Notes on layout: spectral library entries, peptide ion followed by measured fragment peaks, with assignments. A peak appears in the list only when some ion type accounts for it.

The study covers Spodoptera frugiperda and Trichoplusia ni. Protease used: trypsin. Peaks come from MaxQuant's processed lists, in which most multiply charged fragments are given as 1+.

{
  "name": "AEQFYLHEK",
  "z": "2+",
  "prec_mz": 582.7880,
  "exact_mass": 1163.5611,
  "mz": [110.072, 120.081, 129.102, 130.086, 136.076, 147.113, 173.092, 201.087, 239.114, 251.151, 258.146, 267.109, 276.157, 329.146, 380.193, 413.214, 473.741, 526.300, 689.361, 836.431, 947.465],
  "intensity": [81, 25, 42, 25, 46, 36, 100, 47, 10, 17, 28, 40, 21, 17, 14, 83, 21, 29, 28, 34, 24],
  "ion": ["imm H", "imm F", "y1-H2O", "y1-NH3", "imm Y", "y1", "a2", "b2", "int(HE-CO)", "int(LH)", "y2-H2O", "int(HE)", "y2", "b3", "int(LHE)", "y3", "y7-H2O^2", "y4", "y5", "y6", "y7-NH3"]
}
Estimated probability: 99%

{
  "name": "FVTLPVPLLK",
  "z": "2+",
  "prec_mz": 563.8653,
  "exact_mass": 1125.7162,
  "mz": [120.081, 129.102, 130.086, 147.113, 169.133, 183.113, 183.149, 187.144, 197.128, 201.123, 211.144, 215.139, 219.149, 242.186, 247.144, 260.197, 294.181, 310.212, 312.193, 324.228, 330.181, 348.191, 373.280, 407.265, 452.323, 470.334, 520.349, 569.402, 666.454, 779.537, 880.585],
  "intensity": [90, 5, 2, 5, 12, 2, 7, 19, 14, 4, 22, 7, 86, 3, 32, 17, 6, 2, 5, 20, 29, 17, 3, 11, 3, 100, 9, 4, 52, 6, 20],
  "ion": ["imm F", "y1-H2O", "y1-NH3", "y1", "int(PV-CO)", "int(VT-H2O)", "int(LP-CO)", "int(TL-CO)", "int(PV)", "int(VT)", "int(LP)", "int(TL)", "a2", "y2-H2O", "b2", "y2", "int(PVP)", "int(LPV)", "int(TLP)", "int(PLL)", "b3-H2O", "b3", "y3", "int(LPVP)", "y4-H2O", "y4", "int(PVPLL)", "y5", "y6", "y7", "y8"]
}
Estimated probability: 99%

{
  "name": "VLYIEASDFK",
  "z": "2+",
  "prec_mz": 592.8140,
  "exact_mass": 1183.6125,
  "mz": [120.081, 129.102, 130.086, 136.076, 147.113, 185.165, 213.160, 243.134, 274.103, 277.154, 294.181, 376.223, 403.146, 406.198, 409.210, 496.240, 567.278, 678.304, 696.320, 809.404, 972.467, 1085.552],
  "intensity": [13, 17, 7, 76, 16, 100, 49, 8, 5, 22, 49, 9, 8, 9, 10, 16, 25, 15, 39, 28, 38, 5],
  "ion": ["imm F", "y1-H2O", "y1-NH3", "imm Y", "y1", "a2", "b2", "int(IE)", "int(ASD)", "y2-NH3", "y2", "b3", "int(EASD)", "int(YIE)", "y3", "y4", "y5", "y6-H2O", "y6", "y7", "y8", "y9"]
}
Estimated probability: 99%

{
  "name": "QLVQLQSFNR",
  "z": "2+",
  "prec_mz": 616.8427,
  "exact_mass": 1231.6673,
  "mz": [120.081, 175.119, 214.155, 224.139, 228.134, 242.150, 324.190, 341.218, 523.261, 634.296, 651.320, 764.403, 875.436, 892.462, 991.531],
  "intensity": [76, 76, 85, 52, 33, 51, 22, 32, 45, 19, 60, 76, 32, 88, 100],
  "ion": ["imm F", "y1", "a2", "b2-H2O", "int(VQ)", "b2", "b3-NH3", "b3", "y4", "y5-NH3", "y5", "y6", "y7-NH3", "y7", "y8"]
}
Estimated probability: 99%

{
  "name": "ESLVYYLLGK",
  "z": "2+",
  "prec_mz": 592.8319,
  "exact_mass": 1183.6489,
  "mz": [129.102, 130.086, 136.076, 147.113, 173.128, 186.123, 189.087, 199.071, 201.123, 204.134, 217.082, 235.144, 249.160, 263.139, 277.155, 299.139, 312.155, 317.218, 327.134, 330.169, 411.224, 426.202, 430.302, 440.218, 539.285, 756.428, 855.499],
  "intensity": [43, 17, 93, 31, 25, 18, 23, 50, 21, 83, 26, 15, 20, 20, 26, 29, 44, 100, 82, 14, 24, 28, 46, 62, 11, 84, 26],
  "ion": ["y1-H2O", "y1-NH3", "imm Y", "y1", "int(SL-CO)", "y2-H2O", "a2", "b2-H2O", "int(SL)", "y2", "b2", "int(VY-CO)", "int(YL-CO)", "int(VY)", "int(YL)", "int(YY-CO)", "b3-H2O", "y3", "int(YY)", "b3", "b4-H2O", "int(VYY)", "y4", "int(YYL)", "int(LVYY)", "y6", "y7"]
}
Estimated probability: 99%